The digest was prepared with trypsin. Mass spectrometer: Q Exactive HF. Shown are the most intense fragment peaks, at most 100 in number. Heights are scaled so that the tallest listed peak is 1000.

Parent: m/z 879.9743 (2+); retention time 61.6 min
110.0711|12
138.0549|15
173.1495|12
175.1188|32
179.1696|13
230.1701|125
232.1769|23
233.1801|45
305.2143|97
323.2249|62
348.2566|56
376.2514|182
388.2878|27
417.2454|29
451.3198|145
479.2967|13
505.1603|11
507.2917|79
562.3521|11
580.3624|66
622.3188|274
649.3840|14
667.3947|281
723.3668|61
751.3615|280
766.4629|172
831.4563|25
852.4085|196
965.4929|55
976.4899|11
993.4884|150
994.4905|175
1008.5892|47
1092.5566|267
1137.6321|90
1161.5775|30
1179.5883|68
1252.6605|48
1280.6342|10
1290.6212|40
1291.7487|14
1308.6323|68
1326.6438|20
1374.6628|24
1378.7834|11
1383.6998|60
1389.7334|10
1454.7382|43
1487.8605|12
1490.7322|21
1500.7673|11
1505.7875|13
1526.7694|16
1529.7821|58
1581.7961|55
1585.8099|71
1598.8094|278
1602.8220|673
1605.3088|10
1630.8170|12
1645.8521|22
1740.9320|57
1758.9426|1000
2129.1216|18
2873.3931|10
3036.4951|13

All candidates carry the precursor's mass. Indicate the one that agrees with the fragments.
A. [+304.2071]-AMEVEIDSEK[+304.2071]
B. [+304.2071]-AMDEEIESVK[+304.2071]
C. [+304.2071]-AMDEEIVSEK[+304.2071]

Candidate C. Matched b and y ions stand at 10 for A, 12 for B and 16 for C.

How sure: 99%
Identified fragments: 1758.9426 (p), 667.3947 (y3), 751.3615 (b4), 622.3188 (b3), 1092.5566 (b7), 376.2514 (b1), 994.4905 (b6 13C), 766.4629 (y4), 993.4884 (b6), 451.3198 (y1), 305.2143 (intact tag), 1137.6321 (y7), 507.2917 (b2), 1308.6323 (b9), 1179.5883 (b8), 580.3624 (y2), 723.3668 (a4), 1383.6998 (y9), 348.2566 (a1), 965.4929 (a6), 1252.6605 (y8), 1008.5892 (y6), 1290.6212 (b9-H2O), 1161.5775 (b8-H2O), 649.3840 (y3-H2O), 479.2967 (a2), 562.3521 (y2-H2O), 505.1603 (int. MDEE), 1280.6342 (a9)